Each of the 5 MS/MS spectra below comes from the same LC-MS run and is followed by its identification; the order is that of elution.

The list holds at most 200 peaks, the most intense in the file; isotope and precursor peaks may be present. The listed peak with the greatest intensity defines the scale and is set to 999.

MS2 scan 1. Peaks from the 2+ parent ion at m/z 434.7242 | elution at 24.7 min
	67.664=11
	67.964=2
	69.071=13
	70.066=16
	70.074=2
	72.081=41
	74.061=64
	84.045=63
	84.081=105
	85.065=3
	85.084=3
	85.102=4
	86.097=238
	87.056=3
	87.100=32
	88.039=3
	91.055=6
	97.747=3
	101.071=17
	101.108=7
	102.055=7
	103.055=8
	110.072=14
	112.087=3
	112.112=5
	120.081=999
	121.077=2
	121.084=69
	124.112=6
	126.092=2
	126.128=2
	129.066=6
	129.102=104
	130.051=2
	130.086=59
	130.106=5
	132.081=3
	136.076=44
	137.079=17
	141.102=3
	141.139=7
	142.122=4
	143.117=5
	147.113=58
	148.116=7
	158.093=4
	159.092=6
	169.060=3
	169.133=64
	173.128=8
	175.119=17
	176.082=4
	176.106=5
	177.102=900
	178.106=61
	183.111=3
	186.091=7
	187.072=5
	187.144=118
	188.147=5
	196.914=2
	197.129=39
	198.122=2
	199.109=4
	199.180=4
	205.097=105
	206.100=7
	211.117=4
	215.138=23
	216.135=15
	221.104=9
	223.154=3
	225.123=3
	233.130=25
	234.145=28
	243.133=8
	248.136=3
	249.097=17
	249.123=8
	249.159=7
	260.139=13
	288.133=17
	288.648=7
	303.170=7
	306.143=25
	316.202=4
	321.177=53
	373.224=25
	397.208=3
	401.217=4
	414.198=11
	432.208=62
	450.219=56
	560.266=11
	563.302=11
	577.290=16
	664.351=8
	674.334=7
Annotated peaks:
y1 +K 147.113
y2 +S 234.145
y3 +S 321.177
y4 +E 450.219
y5 +I 563.302
y6 +T 664.351
b2 +GF 205.097
b3 +T 306.143
y1-H2O 129.102
y1-NH3 130.086
y2-H2O 216.135
y4-H2O 432.208
y7-H2O²⁺ 397.208
b3-H2O 288.133
b4-H2O 401.217
a2 177.102
int. TI-CO 187.144
int. TI-H2O 197.129
int. TI 215.138
int. IE-H2O 225.123
int. IE 243.133
int. FT 249.123
imm. T 74.061
imm. E-H2O 84.045
imm. K-NH3 84.081
imm. L/I 86.097
imm. K 101.108
imm. E 102.055
imm. F 120.081
imm. K-NH3 iso1 85.084
imm. L/I iso1 87.100
imm. F iso1 121.084
y1-H2O iso1 130.106
y1 iso1 148.116
a2 iso1 178.106
int. TI-CO iso1 188.147
b2 iso1 206.100
Interpretation: GFTIESSK, probability 99%
Theoretical neutral mass: 867.4338 Da | Error: +0.1 ppm | Bonds covered: 6 of 7 | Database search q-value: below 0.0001

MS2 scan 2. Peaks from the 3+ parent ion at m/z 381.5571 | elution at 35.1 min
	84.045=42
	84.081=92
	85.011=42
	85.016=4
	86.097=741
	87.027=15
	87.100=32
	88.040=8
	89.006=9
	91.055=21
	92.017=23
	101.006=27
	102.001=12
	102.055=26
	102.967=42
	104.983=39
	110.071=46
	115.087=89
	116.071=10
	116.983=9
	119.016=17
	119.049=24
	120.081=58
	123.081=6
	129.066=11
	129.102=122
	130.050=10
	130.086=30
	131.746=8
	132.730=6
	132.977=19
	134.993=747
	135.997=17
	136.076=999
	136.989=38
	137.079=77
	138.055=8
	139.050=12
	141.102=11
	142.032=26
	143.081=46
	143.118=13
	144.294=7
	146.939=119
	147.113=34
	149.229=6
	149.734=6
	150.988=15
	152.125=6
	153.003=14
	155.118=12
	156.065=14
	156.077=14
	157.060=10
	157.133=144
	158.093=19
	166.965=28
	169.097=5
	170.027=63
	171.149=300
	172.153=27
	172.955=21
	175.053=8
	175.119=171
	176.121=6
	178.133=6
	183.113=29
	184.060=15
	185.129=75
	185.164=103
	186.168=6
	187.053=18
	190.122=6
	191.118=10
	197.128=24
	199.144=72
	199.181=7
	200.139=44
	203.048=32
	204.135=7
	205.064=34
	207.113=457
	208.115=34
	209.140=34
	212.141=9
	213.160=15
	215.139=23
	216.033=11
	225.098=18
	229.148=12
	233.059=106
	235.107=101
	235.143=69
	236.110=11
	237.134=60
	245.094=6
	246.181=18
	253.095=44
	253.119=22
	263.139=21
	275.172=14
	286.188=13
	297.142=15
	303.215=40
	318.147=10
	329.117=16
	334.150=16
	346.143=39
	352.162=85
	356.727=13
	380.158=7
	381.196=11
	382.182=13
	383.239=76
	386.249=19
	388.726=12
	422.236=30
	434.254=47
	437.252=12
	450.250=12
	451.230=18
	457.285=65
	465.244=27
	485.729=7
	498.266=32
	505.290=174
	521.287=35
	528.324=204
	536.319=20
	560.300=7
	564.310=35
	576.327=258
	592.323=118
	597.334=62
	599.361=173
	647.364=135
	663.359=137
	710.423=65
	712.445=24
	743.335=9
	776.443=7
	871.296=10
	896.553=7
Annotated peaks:
y1 +K 147.113
y2 +V 246.181
y3 +H 383.239
y4 +D 498.266
y5 +V 597.334
y6 +L 710.423
b2 +AY 235.107
y1-H2O 129.102
y1-NH3 130.086
a2 207.113
int. VDH 352.162
int. VDHV 451.230
int. LVDH 465.244
imm. K-NH3 84.081
imm. L/I 86.097
imm. D 88.040
imm. H 110.071
imm. Y 136.076
imm. L/I iso1 87.100
imm. Y iso1 137.079
a2 iso1 208.115
b2 iso1 236.110
Interpretation: AYVVLVDHVK, probability 99%
Theoretical neutral mass: 1141.6495 Da | Error: -0.1 ppm | Bonds covered: 7 of 9 | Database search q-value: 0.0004

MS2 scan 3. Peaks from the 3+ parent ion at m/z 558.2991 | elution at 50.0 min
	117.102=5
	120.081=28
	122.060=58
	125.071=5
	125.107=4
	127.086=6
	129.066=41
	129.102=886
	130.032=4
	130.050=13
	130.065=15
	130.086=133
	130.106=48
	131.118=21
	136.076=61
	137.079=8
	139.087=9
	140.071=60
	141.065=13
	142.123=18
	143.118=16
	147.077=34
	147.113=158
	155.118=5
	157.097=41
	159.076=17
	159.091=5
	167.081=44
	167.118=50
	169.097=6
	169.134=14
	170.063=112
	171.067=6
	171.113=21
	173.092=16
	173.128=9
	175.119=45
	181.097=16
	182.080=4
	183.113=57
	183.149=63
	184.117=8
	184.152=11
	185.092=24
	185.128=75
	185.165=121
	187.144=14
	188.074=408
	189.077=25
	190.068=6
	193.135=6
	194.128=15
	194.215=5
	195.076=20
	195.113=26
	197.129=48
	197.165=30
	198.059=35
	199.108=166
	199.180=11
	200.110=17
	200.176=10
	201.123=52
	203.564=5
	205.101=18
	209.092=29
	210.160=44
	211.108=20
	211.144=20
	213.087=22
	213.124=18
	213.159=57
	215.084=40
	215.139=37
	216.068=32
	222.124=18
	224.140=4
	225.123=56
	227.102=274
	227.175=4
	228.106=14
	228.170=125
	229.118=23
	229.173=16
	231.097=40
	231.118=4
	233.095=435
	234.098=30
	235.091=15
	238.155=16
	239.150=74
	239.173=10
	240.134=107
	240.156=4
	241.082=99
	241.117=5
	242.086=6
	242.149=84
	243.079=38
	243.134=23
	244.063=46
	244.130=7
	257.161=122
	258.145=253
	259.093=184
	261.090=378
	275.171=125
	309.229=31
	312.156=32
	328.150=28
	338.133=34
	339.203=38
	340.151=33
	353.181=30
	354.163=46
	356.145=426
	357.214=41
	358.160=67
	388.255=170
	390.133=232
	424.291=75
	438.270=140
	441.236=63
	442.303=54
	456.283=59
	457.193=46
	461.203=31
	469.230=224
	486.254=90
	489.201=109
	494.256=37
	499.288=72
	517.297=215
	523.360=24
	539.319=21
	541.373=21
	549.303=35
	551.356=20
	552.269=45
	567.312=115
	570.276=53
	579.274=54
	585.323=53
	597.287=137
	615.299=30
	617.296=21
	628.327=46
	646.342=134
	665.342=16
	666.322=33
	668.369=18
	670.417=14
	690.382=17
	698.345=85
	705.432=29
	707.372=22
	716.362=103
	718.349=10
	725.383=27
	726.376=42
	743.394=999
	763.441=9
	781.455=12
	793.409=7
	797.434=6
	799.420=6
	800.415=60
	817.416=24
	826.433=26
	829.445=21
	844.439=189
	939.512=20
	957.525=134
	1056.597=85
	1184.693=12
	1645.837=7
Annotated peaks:
y1 +K 147.113
y2 +Q 275.171
y3 +L 388.255
y4 +E 517.297
y5 +E 646.342
y6 +P 743.394
y7 +T 844.439
y8 +I 957.525
y9 +V 1056.597
y10 +K 1184.693
b2 +ME 261.090
b3 +E 390.133
b4 +V 489.201
b5 +K 617.296
b6 +V 716.362
b7 +I 829.445
y1-H2O 129.102
y1-NH3 130.086
y2-H2O 257.161
y2-NH3 258.145
y4-H2O 499.288
y5-H2O 628.327
y6-H2O 725.383
y7-H2O 826.433
y8-H2O 939.512
b2-H2O 243.079
a2 233.095
a4 461.203
int. TP-CO 171.113
int. TP-H2O 181.097
int. VI-CO 185.165
int. IT-CO 187.144
int. IT-H2O 197.129
int. TP 199.108
int. VK-CO 200.176
int. EV-CO 201.123
int. PE-H2O 209.092
int. EV-H2O 211.108
int. VI 213.159
int. IT 215.139
int. EL-H2O 225.123
int. PE 227.102
int. VK 228.170
int. EV 229.118
int. EE-CO 231.097
int. EE-H2O 241.082
int. LQ 242.149
int. EL 243.134
int. EE 259.093
int. TPE 328.150
int. PEE-H2O 338.133
int. EVK-H2O 339.203
int. EEV-H2O 340.151
int. PEE 356.145
int. EVK 357.214
int. EEV 358.160
int. ITPE 441.236
int. KVIT 442.303
int. EVKV 456.283
int. TPEE 457.193
int. PEEL 469.230
int. EEVK 486.254
int. PEELQ 597.287
int. TP iso1 200.110
int. PE iso1 228.106
int. VK iso1 229.173
a2 iso1 234.098
int. EE-H2O iso1 242.086
Interpretation: MEEVKVITPEELQK, probability 99%
Theoretical neutral mass: 1671.8753 Da | Error: +0.1 ppm | Bonds covered: 12 of 13 | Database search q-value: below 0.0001

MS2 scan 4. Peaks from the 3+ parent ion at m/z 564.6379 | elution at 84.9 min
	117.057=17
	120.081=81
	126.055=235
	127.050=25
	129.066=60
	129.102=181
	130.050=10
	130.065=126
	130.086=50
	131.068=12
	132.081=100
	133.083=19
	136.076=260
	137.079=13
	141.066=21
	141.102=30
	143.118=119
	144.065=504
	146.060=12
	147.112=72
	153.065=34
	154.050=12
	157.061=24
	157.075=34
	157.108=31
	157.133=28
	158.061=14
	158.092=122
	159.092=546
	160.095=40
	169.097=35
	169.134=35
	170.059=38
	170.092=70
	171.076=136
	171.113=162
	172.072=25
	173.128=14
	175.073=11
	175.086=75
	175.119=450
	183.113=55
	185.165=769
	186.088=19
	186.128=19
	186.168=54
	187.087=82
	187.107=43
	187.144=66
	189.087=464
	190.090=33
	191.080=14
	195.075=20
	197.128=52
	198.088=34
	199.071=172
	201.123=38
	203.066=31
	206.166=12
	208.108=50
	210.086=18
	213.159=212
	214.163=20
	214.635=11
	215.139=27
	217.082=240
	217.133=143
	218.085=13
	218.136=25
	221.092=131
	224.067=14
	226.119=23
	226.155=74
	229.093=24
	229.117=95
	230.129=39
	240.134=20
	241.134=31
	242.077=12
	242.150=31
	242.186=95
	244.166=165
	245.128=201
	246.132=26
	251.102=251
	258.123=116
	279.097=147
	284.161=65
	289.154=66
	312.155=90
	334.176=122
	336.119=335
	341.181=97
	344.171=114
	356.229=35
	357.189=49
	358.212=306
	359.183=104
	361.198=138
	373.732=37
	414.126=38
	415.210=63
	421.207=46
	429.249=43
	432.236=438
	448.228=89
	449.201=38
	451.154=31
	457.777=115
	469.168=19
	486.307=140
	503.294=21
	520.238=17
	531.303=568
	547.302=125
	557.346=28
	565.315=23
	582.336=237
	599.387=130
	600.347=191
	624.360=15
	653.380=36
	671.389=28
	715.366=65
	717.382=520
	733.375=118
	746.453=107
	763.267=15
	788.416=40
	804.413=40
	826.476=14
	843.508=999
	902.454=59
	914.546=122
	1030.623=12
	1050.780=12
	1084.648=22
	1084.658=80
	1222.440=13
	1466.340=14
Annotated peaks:
y1 +K 147.112
y2 +P 244.166
y3 +N 358.212
y4 +K 486.307
y5 +L 599.387
y6 +F 746.453
y6²⁺ 373.732
y7 +P 843.508
y8 +A 914.546
y8²⁺ 457.777
y10 +GL 1084.658
y11²⁺ +Y 624.360
b2 +DT 217.082
y1-H2O 129.102
y1-NH3 130.086
y2-H2O 226.155
y3-NH3 341.181
y7-NH3 826.476
b2-H2O 199.071
b3-H2O 312.155
a2 189.087
int. GLA 242.150
int. YGL 334.176
int. DYG 336.119
int. LKN 356.229
int. LAPF 429.249
int. LDYG 449.201
int. FLKN 503.294
int. PFLKN 600.347
imm. F 120.081
imm. Y 136.076
imm. Y iso1 137.079
a2 iso1 190.090
b2 iso1 218.085
Interpretation: DTLDYGLAPFLKNPK, probability 99%
Theoretical neutral mass: 1690.8930 Da | Error: -0.7 ppm | Bonds covered: 11 of 14 | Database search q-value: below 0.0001

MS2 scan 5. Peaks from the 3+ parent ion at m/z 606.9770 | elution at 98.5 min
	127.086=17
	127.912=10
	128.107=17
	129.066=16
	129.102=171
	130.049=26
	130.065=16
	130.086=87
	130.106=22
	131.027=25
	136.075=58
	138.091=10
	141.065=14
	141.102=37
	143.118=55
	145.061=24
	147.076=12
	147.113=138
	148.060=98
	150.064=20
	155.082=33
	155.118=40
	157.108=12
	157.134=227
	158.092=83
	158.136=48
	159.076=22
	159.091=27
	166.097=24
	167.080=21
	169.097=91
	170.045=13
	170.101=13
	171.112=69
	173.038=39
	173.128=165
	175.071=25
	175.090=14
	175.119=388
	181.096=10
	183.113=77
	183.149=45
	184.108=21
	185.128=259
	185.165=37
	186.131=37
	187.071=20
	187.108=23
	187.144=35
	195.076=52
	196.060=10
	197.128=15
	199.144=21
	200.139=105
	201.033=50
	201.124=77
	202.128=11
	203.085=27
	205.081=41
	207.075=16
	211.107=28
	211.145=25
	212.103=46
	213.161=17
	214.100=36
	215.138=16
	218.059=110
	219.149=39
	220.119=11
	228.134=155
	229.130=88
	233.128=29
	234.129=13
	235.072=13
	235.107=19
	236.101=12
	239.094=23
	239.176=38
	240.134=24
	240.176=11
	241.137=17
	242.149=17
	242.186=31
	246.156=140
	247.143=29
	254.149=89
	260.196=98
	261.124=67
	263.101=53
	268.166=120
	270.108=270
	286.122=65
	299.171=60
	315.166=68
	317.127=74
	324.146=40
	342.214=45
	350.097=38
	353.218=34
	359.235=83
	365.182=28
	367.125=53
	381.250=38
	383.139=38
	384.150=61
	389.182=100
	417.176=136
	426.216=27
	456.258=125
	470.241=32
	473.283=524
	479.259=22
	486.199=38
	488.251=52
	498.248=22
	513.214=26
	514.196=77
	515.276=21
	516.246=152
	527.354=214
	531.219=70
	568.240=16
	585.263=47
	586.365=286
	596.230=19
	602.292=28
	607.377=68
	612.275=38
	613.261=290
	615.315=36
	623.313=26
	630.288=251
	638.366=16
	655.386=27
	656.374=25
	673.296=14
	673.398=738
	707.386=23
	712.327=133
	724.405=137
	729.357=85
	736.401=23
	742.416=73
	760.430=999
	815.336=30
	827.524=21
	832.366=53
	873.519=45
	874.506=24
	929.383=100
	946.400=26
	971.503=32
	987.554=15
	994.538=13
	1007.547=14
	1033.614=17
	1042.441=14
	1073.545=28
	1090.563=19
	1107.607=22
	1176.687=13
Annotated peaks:
y1 +R 175.119
y2 +A 246.156
y3 +L 359.235
y4 +N 473.283
y5 +I 586.365
y6 +S 673.398
y7 +S 760.430
y8 +L 873.519
y9 +N 987.554
y10 +C 1090.563
b2 +NP 212.103
b4 +GD 384.150
b5 +F 531.219
b6 +V 630.288
b7 +V 729.357
b8 +C 832.366
b9 +N 946.400
y1-H2O 157.108
y1-NH3 158.092
y2-NH3 229.130
y3-NH3 342.214
y4-NH3 456.258
y6-H2O 655.386
y6-NH3 656.374
y7-H2O 742.416
y10-NH3 1073.545
b2-NH3 195.076
b4-NH3 367.125
b5-NH3 514.196
b6-H2O 612.275
b6-NH3 613.261
b7-NH3 712.327
b8-NH3 815.336
b9-NH3 929.383
a2 184.108
a6 602.292
int. PG-CO 127.086
int. SS-CO 147.076
int. PG 155.082
int. LA-CO 157.134
int. LS-CO 173.128
int. SS 175.071
int. VC-CO 175.090
int. LS-H2O 183.113
int. LA 185.128
int. VV 199.144
int. NL-CO 200.139
int. LS 201.124
int. VC 203.085
int. CN 218.059
int. FV-CO 219.149
int. NL 228.134
int. DF-CO 235.107
int. FV 247.143
int. DF 263.101
int. PGD 270.108
int. NLA 299.171
int. NLS 315.166
int. VCN 317.127
int. PGDF 417.176
int. PGDFV 516.246
int. PGDFVV 615.315
int. LA-CO iso1 158.136
int. LA iso1 186.131
int. LS iso1 202.128
Interpretation: NPGDFVVCNLSSINLAR, probability 99%
Theoretical neutral mass: 1817.9094 Da | Error: -0.1 ppm | Bonds covered: 14 of 16 | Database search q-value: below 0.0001

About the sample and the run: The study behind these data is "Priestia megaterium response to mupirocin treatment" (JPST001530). This sample is of Priestia megaterium NBRC 15308 = ATCC 14581 origin. Sample conditions: strain: NBRC 15308 (ATCC 14581). Digestion: trypsin. Data acquired on Q Exactive.